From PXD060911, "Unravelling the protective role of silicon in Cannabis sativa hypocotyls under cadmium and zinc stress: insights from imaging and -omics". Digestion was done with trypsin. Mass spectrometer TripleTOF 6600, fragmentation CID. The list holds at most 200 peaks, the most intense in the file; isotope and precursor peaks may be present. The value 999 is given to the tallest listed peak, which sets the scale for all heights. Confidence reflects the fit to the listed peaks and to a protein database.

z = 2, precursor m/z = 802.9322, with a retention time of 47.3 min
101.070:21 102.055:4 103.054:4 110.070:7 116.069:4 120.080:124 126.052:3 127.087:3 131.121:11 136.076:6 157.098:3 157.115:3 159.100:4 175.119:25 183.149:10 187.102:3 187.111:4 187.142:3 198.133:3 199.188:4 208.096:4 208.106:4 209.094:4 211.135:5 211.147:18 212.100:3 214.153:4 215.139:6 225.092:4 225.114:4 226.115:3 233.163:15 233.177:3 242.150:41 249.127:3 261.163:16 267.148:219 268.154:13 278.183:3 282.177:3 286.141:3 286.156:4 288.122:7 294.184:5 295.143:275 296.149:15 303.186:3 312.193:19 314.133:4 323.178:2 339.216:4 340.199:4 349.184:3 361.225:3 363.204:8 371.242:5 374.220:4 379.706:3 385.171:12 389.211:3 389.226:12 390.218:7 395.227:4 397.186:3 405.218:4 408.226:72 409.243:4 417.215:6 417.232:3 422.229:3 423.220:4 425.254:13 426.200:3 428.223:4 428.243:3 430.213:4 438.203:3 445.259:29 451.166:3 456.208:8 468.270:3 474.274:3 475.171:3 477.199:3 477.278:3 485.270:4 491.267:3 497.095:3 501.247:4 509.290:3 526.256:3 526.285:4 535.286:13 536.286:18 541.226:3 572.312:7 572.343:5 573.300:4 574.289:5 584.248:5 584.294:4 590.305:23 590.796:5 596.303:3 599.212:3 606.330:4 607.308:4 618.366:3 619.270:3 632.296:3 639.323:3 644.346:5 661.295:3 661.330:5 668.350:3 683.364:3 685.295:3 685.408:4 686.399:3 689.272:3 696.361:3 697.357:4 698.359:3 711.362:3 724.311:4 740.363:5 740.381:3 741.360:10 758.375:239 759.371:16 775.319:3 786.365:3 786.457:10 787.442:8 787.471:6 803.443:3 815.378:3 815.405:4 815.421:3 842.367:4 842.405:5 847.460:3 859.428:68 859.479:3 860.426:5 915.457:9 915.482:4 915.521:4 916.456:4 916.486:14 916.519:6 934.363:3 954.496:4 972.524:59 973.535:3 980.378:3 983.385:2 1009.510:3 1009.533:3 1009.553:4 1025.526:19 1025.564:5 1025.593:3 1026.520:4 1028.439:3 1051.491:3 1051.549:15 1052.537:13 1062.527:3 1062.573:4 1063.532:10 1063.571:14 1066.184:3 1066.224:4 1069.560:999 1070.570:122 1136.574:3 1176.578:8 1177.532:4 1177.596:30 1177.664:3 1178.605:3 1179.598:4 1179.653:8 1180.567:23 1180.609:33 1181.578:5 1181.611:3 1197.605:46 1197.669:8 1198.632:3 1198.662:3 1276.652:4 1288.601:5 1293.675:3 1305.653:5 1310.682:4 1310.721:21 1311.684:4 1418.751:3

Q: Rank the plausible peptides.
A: FFLQPLTPSEAAQR
Chance of being right: 99%

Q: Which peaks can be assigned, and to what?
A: 175.119 is y1 | 374.220 is y3 | 445.259 is y4 | 574.289 is y5 | 661.330 is y6 | 758.375 is y7 | 859.428 is y8 | 430.213 is y8++ | 972.524 is y9 | 1069.560 is y10 | 535.286 is y10++ | 1197.605 is y11 | 1310.721 is y12 | 295.143 is b2 | 408.226 is b3 | 536.286 is b4 | 847.460 is b7 | 428.223 is y4-NH3 | 740.363 is y7-H2O | 741.360 is y7-NH3 | 842.405 is y8-NH3 | 954.496 is y9-H2O | 1051.549 is y10-H2O | 1052.537 is y10-NH3 | 526.285 is y10-H2O++ | 1179.598 is y11-H2O | 1180.609 is y11-NH3 | 590.305 is y11-H2O++ | 590.796 is y11-NH3++ | 1293.675 is y12-NH3 | 390.218 is b3-H2O | 267.148 is a2 | 187.142 is LT-CO internal | 214.153 is LQ-CO internal | 215.139 is LT internal | 242.150 is LQ internal | 286.141 is TPS internal | 312.193 is PLT internal | 314.133 is PSE internal | 385.171 is PSEA internal | 409.243 is PLTP internal | 456.208 is PSEAA internal | 101.070 is imm Q | 102.055 is imm E | 120.080 is imm F | 268.154 is a2 isotope | 296.149 is b2 isotope | 860.426 is y8 isotope | 973.535 is y9 isotope | 1070.570 is y10 isotope | 1181.611 is y11-NH3 isotope

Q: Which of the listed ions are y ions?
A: y1, y3, y4, y5, y6, y7, y8, y9, y10, y11 and y12.

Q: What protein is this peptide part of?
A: 16 kDa subunit of oxygen evolving system of photosystem II (G4B88_010553, A0A7J6GAL5), residues 929 to 942; the same sequence is also encoded elsewhere (other genes: 2).

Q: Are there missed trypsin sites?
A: None.